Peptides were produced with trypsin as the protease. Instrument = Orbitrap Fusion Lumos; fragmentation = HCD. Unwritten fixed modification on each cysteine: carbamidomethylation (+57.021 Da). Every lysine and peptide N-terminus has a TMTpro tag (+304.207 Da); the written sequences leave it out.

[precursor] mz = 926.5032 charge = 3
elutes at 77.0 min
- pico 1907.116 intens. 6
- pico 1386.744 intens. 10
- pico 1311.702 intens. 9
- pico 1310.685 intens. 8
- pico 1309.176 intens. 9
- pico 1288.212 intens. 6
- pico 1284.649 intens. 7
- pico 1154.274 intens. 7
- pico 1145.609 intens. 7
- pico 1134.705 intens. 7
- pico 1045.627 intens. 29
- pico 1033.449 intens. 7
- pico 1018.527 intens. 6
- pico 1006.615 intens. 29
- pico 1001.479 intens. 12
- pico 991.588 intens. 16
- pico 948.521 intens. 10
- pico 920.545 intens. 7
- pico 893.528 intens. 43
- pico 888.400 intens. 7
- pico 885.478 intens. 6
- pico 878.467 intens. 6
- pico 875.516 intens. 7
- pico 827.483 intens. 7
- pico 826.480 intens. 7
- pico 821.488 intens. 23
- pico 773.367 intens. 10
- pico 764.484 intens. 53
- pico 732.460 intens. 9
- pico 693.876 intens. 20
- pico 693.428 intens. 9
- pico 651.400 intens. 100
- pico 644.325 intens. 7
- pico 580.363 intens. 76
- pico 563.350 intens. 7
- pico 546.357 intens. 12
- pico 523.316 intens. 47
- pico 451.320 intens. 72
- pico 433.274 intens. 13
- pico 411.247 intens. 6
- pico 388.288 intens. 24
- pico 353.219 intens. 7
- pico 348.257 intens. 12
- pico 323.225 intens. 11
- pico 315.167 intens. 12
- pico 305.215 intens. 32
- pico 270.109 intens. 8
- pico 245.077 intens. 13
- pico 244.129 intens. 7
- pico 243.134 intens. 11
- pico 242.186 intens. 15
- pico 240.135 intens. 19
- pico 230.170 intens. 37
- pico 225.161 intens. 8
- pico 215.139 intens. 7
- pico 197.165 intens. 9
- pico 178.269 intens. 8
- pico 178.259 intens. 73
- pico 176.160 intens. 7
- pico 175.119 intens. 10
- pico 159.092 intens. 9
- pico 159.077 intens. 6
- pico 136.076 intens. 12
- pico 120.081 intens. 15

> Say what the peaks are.
523.32 = y6 2+; 305.22 = whole tag; 1045.63 = y6; 821.49 = b4; 693.88 = y9 2+; 991.59 = b6; 120.08 = immonium F; 433.27 = b1; 546.36 = b2; 1386.74 = y9; 175.12 = y1; 159.09 = immonium W; 693.43 = b3; 920.55 = b5

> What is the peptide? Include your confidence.
QIFQVAWVDPEDPHKGFR
Confidence in the match: almost certain